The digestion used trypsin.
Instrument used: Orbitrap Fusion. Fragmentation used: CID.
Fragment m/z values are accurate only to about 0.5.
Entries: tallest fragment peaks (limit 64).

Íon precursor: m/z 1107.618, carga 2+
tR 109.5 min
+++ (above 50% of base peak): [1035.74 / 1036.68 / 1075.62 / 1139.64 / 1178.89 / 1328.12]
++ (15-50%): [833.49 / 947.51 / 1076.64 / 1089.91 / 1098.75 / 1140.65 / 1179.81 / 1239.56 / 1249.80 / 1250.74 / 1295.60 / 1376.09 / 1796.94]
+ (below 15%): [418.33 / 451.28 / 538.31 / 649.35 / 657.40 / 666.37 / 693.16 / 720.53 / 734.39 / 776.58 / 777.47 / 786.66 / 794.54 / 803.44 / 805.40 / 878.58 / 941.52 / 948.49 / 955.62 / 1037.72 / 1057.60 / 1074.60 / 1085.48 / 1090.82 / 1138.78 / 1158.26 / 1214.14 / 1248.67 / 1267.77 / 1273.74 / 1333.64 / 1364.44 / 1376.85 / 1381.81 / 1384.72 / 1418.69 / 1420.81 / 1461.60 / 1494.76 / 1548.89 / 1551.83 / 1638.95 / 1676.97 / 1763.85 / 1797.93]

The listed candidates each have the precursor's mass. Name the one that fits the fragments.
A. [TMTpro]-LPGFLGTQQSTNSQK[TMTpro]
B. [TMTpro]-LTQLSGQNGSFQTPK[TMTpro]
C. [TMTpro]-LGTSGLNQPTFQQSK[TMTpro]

Answer: C, [TMTpro]-LGTSGLNQPTFQQSK[TMTpro]. How many b and y ions does each candidate match? 7 for A, 6 for B and 23 for C.

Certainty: 99%
Assigned peaks: b1 at 418.33 | y1 at 451.28 | y2 at 538.31 | y3-17 at 649.35 | y3 at 666.37 | b5 at 720.53 | y4-17 at 777.47 | y4 at 794.54 | a6 at 805.40 | b6 at 833.49 | y5 at 941.52 | b7 at 947.51 | b7+i at 948.49 | b8-18 at 1057.60 | b8 at 1075.62 | b8+i at 1076.64 | precursor-18^2 at 1098.75 | y7 at 1139.64 | y7+i at 1140.65 | y8-17 at 1250.74 | y8 at 1267.77 | b10 at 1273.74 | y9 at 1381.81 | b11 at 1420.81 | y10 at 1494.76 | b12 at 1548.89 | y11 at 1551.83 | y12 at 1638.95 | b13 at 1676.97 | b14 at 1763.85 | y14 at 1796.94 | y14+i at 1797.93